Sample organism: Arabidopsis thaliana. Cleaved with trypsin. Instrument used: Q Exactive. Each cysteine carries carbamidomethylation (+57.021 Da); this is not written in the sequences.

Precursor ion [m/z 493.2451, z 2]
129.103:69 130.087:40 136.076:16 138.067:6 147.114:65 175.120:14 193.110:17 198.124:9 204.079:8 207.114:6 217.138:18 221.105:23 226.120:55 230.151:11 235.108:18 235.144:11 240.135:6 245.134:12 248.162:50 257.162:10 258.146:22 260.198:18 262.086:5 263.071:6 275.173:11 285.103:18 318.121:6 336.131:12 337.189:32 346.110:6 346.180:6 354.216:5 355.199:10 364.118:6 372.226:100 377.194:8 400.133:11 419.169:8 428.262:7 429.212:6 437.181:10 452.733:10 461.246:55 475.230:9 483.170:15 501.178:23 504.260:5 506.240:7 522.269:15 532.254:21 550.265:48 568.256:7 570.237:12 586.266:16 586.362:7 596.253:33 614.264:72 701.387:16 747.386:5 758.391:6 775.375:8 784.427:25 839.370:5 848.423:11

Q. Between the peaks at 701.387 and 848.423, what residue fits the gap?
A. gap=147.036; residue=methionine (M) with oxidation; residue mass=147.035

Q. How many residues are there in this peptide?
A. Residues: 8.

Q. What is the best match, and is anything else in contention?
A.
  HM[Oxidation]DTLPQK (99%)

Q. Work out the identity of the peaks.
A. 129.103: y1-H2O | 130.087: y1-NH3 | 147.114: y1 | 221.105: b2-CH4SO | 257.162: y2-H2O | 258.146: y2-NH3 | 275.173: y2 | 285.103: b2 | 336.131: b3-CH4SO | 346.110: int. M[Oxidation]DT-H2O | 354.216: y3-H2O | 355.199: y3-NH3 | 364.118: int. M[Oxidation]DT | 372.226: y3 | 400.133: b3 | 437.181: b4-CH4SO | 461.246: parent-CH4SO++ | 483.170: b4-H2O | 501.178: b4 | 550.265: b5-CH4SO | 586.266: a5 | 586.362: y5 | 596.253: b5-H2O | 614.264: b5 | 701.387: y6 | 775.375: b7-CH4SO | 784.427: y7-CH4SO | 839.370: b7 | 848.423: y7

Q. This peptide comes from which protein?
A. Adenylosuccinate synthetase, chloroplastic (PURA, Q96529), residues 219 to 226.

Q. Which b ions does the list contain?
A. b2, b3, b4, b5 and b7.

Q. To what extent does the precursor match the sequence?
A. The calculated m/z equals 493.2422; accordingly, the error equals +5.9 ppm.